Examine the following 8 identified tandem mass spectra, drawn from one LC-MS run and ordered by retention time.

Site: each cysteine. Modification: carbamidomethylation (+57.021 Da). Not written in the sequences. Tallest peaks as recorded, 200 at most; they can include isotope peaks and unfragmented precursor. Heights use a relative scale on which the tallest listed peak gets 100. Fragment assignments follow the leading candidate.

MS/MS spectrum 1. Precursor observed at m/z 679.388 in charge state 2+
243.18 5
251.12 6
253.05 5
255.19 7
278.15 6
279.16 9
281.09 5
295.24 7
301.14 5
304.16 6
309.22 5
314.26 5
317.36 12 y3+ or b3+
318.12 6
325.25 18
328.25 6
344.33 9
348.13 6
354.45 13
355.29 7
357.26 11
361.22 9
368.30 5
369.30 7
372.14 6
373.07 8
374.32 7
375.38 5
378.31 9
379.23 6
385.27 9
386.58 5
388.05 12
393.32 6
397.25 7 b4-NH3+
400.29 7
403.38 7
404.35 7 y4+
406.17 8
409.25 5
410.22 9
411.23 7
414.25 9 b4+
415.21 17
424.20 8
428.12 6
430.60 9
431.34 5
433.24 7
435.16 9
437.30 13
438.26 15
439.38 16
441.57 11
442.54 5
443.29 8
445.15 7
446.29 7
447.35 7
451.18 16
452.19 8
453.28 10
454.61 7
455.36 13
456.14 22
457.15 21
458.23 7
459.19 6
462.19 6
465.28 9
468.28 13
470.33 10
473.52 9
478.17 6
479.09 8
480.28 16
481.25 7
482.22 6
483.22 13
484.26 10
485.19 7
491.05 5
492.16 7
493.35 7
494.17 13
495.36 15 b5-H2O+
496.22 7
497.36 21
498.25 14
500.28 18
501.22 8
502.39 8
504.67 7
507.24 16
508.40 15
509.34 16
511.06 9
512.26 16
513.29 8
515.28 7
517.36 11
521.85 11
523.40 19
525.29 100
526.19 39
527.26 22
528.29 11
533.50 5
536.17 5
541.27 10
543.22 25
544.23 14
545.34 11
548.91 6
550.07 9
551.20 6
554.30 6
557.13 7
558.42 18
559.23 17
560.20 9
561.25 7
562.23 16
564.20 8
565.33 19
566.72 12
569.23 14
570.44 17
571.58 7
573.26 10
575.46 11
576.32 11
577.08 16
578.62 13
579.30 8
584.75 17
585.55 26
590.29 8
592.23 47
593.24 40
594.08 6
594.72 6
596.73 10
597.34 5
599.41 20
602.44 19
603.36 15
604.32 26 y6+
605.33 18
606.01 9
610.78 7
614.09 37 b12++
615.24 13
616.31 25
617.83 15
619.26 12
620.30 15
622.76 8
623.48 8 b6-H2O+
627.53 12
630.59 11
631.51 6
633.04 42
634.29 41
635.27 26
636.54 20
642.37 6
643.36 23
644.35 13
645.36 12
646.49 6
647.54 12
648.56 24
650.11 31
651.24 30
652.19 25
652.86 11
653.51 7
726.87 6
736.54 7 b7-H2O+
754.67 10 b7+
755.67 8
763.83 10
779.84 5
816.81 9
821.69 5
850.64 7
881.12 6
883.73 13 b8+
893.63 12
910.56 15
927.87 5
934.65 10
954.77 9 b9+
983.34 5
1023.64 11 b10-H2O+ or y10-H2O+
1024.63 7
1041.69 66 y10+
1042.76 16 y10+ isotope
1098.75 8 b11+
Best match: TSKPVKIEASGQL
Confidence in the match: 0.90

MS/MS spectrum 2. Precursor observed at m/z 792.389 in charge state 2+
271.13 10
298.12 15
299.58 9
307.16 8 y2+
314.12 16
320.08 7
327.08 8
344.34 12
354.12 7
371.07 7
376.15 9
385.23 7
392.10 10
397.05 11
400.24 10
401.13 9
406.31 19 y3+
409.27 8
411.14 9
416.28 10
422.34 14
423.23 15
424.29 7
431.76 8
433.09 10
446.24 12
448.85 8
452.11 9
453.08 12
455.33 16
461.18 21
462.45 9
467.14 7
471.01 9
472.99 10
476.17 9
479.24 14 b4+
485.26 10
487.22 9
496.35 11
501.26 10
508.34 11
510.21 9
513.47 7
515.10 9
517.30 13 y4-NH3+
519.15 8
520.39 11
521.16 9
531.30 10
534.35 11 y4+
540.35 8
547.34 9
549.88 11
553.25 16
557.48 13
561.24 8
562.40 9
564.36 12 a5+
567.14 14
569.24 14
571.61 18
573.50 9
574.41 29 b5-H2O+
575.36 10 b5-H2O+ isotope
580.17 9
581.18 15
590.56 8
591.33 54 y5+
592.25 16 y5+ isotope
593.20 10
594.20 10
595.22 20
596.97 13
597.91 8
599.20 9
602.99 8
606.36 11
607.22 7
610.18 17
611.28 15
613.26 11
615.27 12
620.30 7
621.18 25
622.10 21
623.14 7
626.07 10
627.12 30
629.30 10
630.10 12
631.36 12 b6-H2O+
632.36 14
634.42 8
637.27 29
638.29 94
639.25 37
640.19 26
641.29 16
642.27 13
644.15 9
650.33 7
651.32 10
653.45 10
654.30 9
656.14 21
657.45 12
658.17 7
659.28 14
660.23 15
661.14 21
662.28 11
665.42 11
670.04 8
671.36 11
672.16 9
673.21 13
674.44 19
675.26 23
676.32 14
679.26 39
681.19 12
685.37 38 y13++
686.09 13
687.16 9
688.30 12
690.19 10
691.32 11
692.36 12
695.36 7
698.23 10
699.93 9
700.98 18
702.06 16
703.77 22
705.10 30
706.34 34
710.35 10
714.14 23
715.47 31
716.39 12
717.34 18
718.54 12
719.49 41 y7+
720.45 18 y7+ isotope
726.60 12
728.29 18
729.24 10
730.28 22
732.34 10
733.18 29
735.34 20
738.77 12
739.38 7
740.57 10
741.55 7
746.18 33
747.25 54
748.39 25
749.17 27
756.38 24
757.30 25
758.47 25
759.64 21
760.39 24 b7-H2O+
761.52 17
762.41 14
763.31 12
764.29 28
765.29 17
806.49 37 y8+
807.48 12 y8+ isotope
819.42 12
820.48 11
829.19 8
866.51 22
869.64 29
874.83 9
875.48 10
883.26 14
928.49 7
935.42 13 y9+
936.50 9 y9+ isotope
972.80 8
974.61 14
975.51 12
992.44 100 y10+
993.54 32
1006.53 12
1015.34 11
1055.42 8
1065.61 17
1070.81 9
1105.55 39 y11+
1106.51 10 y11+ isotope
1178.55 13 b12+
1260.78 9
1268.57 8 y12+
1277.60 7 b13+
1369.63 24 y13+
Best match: TITYIGESGAGQVCK
Confidence in the match: 0.99

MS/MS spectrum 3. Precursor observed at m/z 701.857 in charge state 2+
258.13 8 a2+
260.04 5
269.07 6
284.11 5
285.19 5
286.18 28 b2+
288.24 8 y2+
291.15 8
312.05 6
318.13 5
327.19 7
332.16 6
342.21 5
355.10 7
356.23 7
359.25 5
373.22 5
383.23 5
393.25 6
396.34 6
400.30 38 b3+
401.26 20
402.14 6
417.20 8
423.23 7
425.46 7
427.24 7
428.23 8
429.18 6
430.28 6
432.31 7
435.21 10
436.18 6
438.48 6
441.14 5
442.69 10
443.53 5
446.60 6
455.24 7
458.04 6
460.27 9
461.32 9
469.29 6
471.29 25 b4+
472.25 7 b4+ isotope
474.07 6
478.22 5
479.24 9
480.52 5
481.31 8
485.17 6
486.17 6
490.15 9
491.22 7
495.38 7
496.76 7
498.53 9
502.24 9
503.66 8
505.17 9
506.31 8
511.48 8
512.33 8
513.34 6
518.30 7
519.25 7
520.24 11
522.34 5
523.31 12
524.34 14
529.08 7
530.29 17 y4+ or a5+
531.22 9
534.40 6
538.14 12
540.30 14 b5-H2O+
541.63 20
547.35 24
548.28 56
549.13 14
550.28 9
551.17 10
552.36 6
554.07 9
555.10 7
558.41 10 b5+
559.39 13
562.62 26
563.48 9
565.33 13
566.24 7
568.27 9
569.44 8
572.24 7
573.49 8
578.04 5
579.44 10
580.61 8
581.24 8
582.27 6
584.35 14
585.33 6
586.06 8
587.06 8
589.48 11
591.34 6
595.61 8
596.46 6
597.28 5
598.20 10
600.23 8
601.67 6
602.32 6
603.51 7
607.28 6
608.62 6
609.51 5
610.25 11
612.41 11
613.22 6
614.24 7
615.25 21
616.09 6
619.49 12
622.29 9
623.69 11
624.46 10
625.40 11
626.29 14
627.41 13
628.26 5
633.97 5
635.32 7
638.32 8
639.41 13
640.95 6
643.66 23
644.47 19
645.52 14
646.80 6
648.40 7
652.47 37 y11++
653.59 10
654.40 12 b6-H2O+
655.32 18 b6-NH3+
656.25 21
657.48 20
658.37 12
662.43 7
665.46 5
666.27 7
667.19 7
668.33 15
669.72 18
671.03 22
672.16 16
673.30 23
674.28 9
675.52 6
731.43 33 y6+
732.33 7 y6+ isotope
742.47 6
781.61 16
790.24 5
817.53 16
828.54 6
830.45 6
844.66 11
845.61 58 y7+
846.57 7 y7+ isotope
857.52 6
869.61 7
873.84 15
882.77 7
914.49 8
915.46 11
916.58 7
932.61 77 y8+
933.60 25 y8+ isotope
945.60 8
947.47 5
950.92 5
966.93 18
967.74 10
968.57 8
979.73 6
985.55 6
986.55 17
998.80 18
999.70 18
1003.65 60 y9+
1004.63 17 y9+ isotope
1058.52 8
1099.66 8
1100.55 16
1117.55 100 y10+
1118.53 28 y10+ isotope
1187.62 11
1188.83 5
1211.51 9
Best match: VWNASNSNELLR
Confidence in the match: 0.99

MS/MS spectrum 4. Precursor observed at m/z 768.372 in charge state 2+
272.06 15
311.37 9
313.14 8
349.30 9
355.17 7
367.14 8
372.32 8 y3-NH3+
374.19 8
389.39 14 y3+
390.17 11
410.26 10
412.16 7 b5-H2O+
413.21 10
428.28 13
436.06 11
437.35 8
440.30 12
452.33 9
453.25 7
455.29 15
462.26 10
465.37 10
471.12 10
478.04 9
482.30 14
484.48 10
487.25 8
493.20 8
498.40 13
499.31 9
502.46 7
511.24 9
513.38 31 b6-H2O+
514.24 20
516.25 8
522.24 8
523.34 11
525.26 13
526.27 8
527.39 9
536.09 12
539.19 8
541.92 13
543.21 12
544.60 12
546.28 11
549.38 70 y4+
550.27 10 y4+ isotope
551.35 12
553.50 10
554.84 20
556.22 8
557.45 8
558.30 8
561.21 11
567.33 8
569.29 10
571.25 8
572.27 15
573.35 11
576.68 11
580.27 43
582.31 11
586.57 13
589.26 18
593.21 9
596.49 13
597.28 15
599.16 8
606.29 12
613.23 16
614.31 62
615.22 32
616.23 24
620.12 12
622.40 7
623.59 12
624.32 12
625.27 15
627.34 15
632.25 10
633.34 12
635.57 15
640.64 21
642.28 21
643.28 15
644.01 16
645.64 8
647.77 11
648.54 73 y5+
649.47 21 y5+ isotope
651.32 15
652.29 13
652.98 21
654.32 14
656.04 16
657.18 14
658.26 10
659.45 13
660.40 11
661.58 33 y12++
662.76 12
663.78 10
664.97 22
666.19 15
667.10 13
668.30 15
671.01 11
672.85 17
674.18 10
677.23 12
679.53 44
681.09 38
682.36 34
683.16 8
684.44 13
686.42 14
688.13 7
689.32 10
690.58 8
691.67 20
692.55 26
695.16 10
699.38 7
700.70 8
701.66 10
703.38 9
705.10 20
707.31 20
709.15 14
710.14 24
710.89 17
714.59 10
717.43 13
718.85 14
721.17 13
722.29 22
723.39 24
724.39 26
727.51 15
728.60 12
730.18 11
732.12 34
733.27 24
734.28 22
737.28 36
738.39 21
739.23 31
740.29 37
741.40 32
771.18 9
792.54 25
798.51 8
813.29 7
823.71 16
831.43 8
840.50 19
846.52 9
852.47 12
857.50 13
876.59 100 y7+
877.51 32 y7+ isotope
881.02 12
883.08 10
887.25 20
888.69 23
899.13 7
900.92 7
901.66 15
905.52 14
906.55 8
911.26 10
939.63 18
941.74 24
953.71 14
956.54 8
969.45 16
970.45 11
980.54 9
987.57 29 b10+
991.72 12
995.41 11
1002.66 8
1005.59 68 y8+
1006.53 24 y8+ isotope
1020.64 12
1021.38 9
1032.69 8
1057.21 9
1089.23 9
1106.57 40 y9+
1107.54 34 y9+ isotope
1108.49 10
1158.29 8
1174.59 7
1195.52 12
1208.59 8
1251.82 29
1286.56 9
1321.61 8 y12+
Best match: VDGGTTELDVCTLR
Confidence in the match: 0.99

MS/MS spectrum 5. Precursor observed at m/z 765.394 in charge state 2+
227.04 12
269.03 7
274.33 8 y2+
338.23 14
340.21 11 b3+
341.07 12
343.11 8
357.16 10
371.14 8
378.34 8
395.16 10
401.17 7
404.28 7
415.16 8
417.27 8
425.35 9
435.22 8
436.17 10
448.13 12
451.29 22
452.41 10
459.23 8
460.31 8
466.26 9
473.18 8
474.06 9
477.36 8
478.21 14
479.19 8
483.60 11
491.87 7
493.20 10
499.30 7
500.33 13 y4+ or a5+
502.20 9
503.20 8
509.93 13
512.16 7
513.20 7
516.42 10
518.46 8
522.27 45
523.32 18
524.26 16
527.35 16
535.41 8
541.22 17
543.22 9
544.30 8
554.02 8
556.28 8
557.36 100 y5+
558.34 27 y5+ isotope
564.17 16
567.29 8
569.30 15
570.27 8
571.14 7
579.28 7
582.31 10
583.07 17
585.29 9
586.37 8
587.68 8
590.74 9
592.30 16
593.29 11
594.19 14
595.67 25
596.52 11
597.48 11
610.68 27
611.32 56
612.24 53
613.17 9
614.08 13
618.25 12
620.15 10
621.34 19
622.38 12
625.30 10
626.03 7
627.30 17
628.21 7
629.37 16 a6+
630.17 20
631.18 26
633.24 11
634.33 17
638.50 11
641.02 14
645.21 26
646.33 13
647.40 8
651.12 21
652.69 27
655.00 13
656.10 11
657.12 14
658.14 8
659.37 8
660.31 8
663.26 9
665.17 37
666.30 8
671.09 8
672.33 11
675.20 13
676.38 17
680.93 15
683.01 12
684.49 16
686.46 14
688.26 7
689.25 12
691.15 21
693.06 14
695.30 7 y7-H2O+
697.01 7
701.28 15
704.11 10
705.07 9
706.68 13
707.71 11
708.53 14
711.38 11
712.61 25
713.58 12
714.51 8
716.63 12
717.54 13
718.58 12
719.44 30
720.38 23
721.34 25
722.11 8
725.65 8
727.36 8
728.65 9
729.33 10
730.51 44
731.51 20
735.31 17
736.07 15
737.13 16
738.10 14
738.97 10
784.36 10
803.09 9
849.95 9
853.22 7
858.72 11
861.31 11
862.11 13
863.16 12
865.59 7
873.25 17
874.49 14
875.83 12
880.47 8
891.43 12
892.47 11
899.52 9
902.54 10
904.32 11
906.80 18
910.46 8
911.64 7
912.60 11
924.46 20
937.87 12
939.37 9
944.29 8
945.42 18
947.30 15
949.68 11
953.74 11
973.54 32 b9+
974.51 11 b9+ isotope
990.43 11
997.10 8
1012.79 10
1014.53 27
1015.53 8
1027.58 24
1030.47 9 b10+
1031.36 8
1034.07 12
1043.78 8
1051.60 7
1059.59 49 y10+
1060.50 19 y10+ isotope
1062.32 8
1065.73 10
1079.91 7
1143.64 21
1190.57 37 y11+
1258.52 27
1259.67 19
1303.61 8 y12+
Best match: LLIMGECGVGPEVR
Confidence in the match: 0.99

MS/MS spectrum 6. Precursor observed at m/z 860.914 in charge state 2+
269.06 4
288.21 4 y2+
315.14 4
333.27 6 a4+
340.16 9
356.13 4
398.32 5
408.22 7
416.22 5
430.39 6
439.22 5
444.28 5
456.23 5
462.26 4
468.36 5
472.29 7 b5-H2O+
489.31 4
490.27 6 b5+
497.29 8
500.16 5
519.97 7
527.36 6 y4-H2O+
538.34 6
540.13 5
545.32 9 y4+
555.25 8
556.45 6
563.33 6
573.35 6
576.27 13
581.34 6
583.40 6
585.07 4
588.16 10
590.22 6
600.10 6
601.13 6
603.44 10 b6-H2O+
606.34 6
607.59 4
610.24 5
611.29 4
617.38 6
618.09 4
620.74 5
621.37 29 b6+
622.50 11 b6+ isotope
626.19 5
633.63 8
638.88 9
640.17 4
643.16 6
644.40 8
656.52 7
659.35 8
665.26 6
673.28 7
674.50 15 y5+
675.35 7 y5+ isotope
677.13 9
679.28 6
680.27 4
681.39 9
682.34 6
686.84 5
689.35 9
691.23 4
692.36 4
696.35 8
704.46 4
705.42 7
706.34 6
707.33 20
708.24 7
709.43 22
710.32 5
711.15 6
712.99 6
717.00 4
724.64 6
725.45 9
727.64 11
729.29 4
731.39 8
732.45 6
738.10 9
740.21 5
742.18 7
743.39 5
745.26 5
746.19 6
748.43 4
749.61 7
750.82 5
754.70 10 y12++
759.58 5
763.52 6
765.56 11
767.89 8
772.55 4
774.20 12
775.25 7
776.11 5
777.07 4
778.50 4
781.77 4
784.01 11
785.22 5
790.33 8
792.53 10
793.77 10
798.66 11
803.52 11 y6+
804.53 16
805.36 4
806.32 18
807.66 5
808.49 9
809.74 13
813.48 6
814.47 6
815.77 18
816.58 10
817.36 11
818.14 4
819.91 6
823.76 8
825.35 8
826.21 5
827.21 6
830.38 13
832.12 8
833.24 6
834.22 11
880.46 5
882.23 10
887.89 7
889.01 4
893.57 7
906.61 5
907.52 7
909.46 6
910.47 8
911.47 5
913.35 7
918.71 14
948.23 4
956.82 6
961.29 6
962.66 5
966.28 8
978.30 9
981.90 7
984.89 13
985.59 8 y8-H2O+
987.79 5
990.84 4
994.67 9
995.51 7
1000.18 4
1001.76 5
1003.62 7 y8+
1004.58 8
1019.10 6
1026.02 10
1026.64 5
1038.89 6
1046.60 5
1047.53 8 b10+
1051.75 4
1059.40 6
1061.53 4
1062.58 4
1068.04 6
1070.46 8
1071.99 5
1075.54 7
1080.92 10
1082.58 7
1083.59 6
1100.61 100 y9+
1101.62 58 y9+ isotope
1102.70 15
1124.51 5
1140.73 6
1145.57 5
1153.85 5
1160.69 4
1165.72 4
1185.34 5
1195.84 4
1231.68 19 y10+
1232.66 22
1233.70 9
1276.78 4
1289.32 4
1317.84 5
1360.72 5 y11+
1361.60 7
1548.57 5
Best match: AAAFEMPSLEEQELR
Confidence in the match: 0.99

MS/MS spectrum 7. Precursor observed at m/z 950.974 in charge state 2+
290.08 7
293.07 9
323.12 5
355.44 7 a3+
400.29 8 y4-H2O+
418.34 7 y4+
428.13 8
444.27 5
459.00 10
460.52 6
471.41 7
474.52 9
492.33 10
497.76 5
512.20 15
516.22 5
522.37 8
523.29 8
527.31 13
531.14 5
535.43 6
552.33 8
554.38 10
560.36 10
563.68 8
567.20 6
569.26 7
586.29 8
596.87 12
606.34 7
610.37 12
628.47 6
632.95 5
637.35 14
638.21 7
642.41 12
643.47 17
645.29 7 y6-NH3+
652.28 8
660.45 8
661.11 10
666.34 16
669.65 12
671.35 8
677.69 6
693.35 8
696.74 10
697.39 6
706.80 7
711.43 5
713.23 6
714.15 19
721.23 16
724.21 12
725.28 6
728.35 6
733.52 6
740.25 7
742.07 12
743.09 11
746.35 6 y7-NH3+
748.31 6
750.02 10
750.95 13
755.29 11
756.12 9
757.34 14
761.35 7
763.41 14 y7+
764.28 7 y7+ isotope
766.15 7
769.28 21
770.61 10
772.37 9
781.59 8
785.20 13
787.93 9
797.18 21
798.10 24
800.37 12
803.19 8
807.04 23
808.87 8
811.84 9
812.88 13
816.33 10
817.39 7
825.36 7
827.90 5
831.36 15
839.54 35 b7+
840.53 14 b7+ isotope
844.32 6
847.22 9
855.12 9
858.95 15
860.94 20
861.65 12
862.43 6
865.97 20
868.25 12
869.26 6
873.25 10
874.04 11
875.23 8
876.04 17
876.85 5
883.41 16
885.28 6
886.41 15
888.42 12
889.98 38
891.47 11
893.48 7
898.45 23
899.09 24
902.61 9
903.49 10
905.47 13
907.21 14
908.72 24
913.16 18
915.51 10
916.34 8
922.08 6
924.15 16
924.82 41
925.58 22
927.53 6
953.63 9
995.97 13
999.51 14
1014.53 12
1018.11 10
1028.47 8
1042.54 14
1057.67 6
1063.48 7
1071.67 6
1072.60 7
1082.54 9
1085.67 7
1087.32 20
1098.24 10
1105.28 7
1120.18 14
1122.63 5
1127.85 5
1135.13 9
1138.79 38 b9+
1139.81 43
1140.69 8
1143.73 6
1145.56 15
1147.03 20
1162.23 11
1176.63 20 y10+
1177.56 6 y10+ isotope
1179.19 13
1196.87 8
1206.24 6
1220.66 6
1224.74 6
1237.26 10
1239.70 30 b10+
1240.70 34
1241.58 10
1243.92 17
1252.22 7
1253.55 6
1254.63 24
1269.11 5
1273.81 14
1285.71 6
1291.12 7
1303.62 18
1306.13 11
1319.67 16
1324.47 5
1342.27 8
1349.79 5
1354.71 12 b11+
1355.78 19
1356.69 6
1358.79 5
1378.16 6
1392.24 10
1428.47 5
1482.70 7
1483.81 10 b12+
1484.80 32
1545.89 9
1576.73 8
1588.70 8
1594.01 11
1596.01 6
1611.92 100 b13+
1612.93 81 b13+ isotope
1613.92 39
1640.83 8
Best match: LLRDNLNLWTDEQPSS
Confidence in the match: 0.98

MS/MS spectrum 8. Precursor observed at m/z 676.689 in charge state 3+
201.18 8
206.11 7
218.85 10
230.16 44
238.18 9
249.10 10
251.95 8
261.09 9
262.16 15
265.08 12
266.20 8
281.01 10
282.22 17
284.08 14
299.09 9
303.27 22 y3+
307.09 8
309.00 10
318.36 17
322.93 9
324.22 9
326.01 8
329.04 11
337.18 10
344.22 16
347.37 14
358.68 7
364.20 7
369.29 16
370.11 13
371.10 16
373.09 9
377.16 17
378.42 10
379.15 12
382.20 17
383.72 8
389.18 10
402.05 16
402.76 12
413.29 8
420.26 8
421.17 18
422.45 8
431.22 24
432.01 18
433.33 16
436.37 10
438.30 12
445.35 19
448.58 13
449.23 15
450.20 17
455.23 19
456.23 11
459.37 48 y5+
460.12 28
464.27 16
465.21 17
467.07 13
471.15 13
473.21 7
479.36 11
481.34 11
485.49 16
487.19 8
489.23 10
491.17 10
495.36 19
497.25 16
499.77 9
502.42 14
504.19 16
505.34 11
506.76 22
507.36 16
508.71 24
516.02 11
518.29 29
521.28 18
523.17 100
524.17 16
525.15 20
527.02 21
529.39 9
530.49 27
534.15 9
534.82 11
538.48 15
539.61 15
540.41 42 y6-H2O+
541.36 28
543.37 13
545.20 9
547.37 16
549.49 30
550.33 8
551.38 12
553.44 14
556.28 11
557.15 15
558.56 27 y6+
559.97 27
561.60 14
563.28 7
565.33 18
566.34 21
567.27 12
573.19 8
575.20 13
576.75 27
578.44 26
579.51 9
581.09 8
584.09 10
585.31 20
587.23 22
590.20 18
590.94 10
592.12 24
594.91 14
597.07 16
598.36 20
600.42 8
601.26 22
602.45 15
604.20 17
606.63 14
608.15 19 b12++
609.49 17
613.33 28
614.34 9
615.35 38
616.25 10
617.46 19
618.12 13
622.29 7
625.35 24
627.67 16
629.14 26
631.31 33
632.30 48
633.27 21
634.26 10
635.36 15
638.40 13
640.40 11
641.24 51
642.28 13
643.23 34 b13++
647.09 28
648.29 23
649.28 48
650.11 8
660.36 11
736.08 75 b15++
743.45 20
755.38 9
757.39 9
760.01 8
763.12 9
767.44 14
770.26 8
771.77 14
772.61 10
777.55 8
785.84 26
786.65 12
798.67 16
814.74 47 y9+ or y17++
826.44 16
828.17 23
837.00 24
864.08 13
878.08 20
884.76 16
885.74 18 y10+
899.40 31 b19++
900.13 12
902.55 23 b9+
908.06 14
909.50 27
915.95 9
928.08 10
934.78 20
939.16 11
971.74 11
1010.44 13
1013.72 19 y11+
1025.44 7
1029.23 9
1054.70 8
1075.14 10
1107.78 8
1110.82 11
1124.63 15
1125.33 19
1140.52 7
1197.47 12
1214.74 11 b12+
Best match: IAESVAEAMIQAANAVGVAGR
Confidence in the match: 0.90

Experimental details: The sample originates from Trypanosoma cruzi Dm28c. Experimental condition: strain: Dm28c; genotype: wild type. Peptides were produced with trypsin as the protease. Spectra were acquired on LTQ Orbitrap XL ETD. Expect fragment mass errors of up to 0.5 m/z.